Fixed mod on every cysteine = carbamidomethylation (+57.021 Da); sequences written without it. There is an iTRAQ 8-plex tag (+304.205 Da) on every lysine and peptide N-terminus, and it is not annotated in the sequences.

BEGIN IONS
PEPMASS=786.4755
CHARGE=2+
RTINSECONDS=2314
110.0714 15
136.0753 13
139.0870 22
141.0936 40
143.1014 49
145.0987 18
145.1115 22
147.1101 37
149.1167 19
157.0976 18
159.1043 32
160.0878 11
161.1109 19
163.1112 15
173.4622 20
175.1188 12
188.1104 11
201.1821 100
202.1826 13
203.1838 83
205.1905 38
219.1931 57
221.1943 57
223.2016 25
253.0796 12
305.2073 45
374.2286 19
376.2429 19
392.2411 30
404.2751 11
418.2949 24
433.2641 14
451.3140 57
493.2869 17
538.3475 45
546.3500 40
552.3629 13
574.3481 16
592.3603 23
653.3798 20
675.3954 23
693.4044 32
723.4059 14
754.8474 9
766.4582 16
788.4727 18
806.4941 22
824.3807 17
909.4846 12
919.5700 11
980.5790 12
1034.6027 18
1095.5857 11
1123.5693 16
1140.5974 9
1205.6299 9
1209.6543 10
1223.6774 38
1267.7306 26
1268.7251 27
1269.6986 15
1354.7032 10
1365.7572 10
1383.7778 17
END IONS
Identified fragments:
451.3140,y1+
538.3475,y2+
653.3798,y3+
766.4582,y4+
980.5790,y6+
392.2411,b1+
493.2869,b2+
592.3603,b3+
693.4044,b4+
806.4941,b5+
919.5700,b6+
1034.6027,b7+
574.3481,b3-H2O+
675.3954,b4-H2O+
788.4727,b5-H2O+
Candidate: STVTIIDSK
Match probability: 0.99
Precursor error: -1.7 ppm
Cleavages seen: 8 of 8
Neutral mass: 1570.936 Da
Stretches of unproven order: none

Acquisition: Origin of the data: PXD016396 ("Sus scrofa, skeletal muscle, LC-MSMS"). Sample species: Sus scrofa domesticus. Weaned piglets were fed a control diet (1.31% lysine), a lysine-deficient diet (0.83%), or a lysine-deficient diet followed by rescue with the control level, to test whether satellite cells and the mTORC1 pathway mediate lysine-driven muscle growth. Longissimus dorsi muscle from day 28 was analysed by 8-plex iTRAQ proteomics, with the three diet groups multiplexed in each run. Proteins were proteolysed with trypsin. Spectra were recorded on Orbitrap Fusion using HCD fragmentation.